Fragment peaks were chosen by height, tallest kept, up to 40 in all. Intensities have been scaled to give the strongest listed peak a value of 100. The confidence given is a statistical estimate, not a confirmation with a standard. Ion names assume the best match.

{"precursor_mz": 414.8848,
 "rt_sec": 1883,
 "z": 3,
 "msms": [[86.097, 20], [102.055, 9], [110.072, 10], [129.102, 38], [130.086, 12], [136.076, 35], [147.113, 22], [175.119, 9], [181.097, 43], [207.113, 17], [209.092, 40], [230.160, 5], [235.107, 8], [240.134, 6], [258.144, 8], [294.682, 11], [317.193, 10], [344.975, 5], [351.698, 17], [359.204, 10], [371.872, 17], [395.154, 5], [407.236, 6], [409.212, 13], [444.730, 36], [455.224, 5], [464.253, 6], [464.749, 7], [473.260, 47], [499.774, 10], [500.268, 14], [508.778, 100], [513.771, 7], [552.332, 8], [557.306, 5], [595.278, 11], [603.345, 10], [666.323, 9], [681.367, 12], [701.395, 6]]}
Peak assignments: 86.097 = immonium L/I | 102.055 = a1 | 129.102 = y1-H2O | 130.086 = y1-NH3 | 147.113 = y1 | 209.092 = b2-H2O | 230.160 = y3(2+) | 294.682 = y4(2+) | 359.204 = y5(2+) | 371.872 = y9(3+) | 395.154 = b4-H2O | 407.236 = y6-NH3(2+) | 409.212 = p-NH3(3+) | 464.253 = y7-H2O(2+) | 464.749 = y7-NH3(2+) | 473.260 = y7(2+) | 499.774 = y8-H2O(2+) | 500.268 = y8-NH3(2+) | 508.778 = y8(2+) | 557.306 = y9(2+)
Hits:
- EPADLEERRK [99%]
Molecular formula: C51H87N17O19 | Calculated mass: 1241.6364 Da | Cleavages seen: 7 of 9 | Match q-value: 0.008 | Precursor neutral mass: 1241.633 Da

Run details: The proteins underwent trypsin digestion. Fragment spectra were generated by HCD and measured on Orbitrap Fusion.